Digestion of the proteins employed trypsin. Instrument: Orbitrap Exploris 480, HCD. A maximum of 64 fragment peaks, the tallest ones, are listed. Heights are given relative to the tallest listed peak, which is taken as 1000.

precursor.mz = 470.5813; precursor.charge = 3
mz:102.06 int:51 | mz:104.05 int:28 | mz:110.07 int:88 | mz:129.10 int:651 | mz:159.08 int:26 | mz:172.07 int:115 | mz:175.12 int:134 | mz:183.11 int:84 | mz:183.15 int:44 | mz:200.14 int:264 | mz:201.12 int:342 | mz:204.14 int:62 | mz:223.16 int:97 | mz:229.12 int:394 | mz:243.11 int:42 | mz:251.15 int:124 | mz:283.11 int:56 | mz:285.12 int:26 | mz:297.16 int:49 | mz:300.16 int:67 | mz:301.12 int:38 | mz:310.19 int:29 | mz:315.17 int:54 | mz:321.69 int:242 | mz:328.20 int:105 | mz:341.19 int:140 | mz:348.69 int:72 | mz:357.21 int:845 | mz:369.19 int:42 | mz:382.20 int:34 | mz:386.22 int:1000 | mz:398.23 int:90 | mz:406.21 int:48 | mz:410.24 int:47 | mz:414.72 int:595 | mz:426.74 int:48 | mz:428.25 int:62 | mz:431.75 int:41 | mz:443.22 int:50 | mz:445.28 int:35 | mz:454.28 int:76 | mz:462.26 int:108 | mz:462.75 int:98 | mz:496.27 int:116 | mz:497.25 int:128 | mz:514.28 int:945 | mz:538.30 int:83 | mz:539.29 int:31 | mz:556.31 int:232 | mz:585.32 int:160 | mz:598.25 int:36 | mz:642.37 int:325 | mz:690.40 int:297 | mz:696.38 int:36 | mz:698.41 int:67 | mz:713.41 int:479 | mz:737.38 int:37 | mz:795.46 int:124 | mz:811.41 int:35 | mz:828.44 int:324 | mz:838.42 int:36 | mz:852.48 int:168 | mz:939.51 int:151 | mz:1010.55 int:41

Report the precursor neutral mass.
A neutral mass of 1408.722 Da follows from (m/z − 1.00728) × 3.

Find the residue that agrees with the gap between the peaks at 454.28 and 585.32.
The two peaks differ by 131.04; this matches methionine (M), residue mass 131.04.

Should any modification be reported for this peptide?
No, there is none to report.

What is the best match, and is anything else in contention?
VEGNASGPIMLHGK
Reliability: 0.99
Next best: none close

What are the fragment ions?
imm. E = 102.06 | imm. M = 104.05 | imm. H = 110.07 | y1-H2O = 129.10 | a2 = 201.12 | y2 = 204.14 | b2 = 229.12 | y3 = 341.19 | y7++ = 398.23 | y8++ = 426.74 | y4 = 454.28 | y5 = 585.32 | b7-NH3 = 598.25 | y6 = 698.41 | y7 = 795.46 | y8 = 852.48 | y9 = 939.51 | y10 = 1010.55

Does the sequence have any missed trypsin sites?
Missed cleavages: none.

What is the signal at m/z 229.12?
Assignment for m/z 229.12: b2, i.e. the first 2 residues (VE), charge 1+.

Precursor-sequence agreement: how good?
The theoretical value, m/z 470.5784, yields a relative error of +6.2 ppm.

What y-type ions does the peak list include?
y2, y3, y4, y5, y6, y7, y8, y9 and y10.